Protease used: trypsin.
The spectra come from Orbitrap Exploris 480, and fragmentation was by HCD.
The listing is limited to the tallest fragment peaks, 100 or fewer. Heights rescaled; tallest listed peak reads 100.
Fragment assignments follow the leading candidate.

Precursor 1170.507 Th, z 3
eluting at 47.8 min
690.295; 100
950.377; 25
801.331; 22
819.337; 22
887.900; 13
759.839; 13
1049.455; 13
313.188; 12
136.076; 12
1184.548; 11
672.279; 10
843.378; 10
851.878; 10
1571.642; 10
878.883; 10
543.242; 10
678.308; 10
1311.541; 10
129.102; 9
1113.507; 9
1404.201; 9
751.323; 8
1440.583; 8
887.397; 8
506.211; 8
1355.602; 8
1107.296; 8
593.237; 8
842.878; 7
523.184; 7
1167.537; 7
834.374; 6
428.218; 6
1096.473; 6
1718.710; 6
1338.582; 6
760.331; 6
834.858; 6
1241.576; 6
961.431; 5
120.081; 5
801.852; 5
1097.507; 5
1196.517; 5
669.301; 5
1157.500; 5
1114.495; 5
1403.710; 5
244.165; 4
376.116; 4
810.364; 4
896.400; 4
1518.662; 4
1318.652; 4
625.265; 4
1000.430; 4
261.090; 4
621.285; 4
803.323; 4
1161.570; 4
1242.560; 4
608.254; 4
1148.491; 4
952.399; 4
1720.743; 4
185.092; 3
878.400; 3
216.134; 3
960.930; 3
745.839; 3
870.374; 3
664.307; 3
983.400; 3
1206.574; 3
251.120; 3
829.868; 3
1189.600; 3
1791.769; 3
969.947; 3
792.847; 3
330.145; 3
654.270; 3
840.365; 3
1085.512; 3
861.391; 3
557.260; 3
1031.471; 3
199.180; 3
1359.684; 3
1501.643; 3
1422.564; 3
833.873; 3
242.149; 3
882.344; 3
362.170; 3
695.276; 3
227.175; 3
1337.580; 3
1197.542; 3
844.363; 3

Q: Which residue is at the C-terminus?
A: E, glutamate.

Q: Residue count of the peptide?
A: 30 amino acid residues.

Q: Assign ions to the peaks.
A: 506.21: y4, 593.24: y5 +S, 690.30: y6 +P, 819.34: y7 +E, 950.38: y8 +M, 1049.46: y9 +V, 1196.52: y10 +F, 1311.54: y11 +D, 1440.58: y12 +E, 1571.64: y13 +M, 1718.71: y14 +F, 242.15: b2 +QL, 625.27: b5 +MDH, 1000.43: b8 +PDY, 1113.51: b9 +L, 557.26: b9++, 1184.55: b10 +A, 1241.58: b11 +G, 621.29: b11++, 1355.60: b12 +N, 678.31: b12++, 1518.66: b13 +Y, 759.84: b13++, 810.36: b14++ +T, 1720.74: b15 +T, 1791.77: b16 +A, 896.40: b16++, 969.95: b17++ +F, 1157.50: b20++ +MED, 672.28: y6-H2O, 801.33: y7-H2O, 1422.56: y12-H2O, 608.25: b5-NH3, 983.40: b8-NH3, 1096.47: b9-NH3, 1337.58: b12-H2O, 1338.58: b12-NH3, 669.30: b12-H2O++, 1501.64: b13-NH3, 751.32: b13-NH3++, 801.85: b14-NH3++, 851.88: b15-H2O++, 887.40: b16-H2O++, 887.90: b16-NH3++, 960.93: b17-H2O++, 961.43: b17-NH3++, 1148.49: b20-H2O++, 1085.51: a9, 185.09: internal PS, 216.13: internal SK, 261.09: internal ME, 313.19: internal PSK, 362.17: internal DFV, 376.12: internal MED, 523.18: internal FMED, 543.24: internal PSKDD, 120.08: imm. F, 136.08: imm. Y

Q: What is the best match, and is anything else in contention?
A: QLMDHPDYLAGNYTTAFMEDFVMEPSKDDE (confidence 0.99)

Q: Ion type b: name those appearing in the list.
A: b2, b5, b8, b9, b10, b11, b12, b13, b14, b15, b16, b17 and b20.